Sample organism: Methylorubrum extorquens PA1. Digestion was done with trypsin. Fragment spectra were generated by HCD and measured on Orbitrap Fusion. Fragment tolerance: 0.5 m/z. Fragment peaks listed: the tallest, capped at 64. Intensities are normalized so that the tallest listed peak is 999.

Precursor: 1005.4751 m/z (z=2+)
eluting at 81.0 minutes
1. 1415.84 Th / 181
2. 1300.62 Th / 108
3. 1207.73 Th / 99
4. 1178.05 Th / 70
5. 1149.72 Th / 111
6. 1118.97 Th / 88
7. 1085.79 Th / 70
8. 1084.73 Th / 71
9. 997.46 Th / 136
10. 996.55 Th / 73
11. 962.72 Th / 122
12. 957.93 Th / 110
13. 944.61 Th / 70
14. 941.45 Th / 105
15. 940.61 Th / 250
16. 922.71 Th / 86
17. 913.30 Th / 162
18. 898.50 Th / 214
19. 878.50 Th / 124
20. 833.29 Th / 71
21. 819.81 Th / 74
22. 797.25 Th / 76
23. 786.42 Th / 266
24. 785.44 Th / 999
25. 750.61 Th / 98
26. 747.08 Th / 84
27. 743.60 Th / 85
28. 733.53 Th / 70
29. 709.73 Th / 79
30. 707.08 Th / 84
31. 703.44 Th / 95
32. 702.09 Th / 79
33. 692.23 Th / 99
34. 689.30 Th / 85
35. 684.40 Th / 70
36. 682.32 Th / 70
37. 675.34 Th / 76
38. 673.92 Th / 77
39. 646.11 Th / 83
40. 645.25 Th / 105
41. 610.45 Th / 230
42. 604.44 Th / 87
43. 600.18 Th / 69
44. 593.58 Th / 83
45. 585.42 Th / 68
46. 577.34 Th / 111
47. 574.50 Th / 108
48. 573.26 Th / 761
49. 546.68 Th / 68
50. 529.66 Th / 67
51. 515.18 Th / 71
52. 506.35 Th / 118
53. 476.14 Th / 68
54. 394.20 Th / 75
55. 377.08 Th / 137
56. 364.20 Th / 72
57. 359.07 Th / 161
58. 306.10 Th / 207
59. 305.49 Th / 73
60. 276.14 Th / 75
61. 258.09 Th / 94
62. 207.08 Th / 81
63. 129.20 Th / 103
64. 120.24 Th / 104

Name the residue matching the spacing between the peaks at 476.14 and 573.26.
The step is 97.12; proline (P) has residue mass 97.05 and matches it.

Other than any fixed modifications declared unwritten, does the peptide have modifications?
None to report.

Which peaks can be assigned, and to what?
y4+ at 476.14, y5+ +P at 573.26, y7+ +PD at 785.44, y8+ +I at 898.50, y9+ +V at 997.46, y10+ +S at 1084.73, y11++ +T at 593.58, y12+ +D at 1300.62, y13+ +D at 1415.84, b3+ +SFA at 306.10, b4+ +A at 377.08, b4-H2O+ at 359.07, b5-H2O+ at 506.35, b6-H2O+ at 577.34, b7-H2O+ at 692.23, a2+ at 207.08, a7+ at 682.32, a8+ at 797.25, p-H2O++ at 996.55, immonium F at 120.24, y7+ iso1 at 786.42

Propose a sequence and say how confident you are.
SFAAFADDTSVIPDPTEAR, almost certain